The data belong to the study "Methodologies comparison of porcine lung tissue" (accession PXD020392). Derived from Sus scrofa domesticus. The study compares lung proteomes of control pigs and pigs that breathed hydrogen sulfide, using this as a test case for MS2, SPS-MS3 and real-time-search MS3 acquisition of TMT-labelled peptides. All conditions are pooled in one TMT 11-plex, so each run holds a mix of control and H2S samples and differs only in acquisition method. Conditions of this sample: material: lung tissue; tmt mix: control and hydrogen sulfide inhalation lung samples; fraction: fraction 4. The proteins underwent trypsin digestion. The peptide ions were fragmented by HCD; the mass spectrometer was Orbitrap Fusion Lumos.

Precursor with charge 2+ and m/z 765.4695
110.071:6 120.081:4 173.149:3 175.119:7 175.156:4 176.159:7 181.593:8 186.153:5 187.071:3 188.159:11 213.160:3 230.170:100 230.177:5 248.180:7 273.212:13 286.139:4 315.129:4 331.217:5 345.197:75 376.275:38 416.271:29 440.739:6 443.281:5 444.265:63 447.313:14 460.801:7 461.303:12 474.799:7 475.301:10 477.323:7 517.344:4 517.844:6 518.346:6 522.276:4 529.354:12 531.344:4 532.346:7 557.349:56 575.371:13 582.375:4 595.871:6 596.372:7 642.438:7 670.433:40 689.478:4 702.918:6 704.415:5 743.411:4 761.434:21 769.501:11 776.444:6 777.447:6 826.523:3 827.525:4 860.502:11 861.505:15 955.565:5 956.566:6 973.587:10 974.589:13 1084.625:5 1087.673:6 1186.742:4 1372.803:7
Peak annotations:
* 376.28 = y1
* 447.31 = y2
* 575.37 = y3
* 704.42 = y4
* 761.43 = y5
* 860.50 = y6
* 973.59 = y7
* 345.20 = b1
* 444.27 = b2
* 557.35 = b3
* 670.43 = b4
* 769.50 = b5
* 826.52 = b6
* 955.57 = b7
* 956.57 = y7-NH3
* 416.27 = a2
* 529.35 = a3
* 642.44 = a4
* 187.07 = internal-GE
* 213.16 = internal-VI
* 286.14 = internal-VGE
* 315.13 = internal-GEQ
* 230.17 = intact tag
Peptide call: [+229.1629]-DVILVGEQAK[+229.1629] (high, 99%)
Modifications: a TMT 6/10/11-plex tag on the N-terminus and a TMT 6/10/11-plex tag on K10
Chemical formula: C63[13C]8H122N14[15N]2O20
Theoretical neutral mass: 1528.9230 Da
Error: +0.9 ppm
Matched intensity: 67%
Cleavages seen: 9 of 9
Precursor neutral mass: 1528.924 Da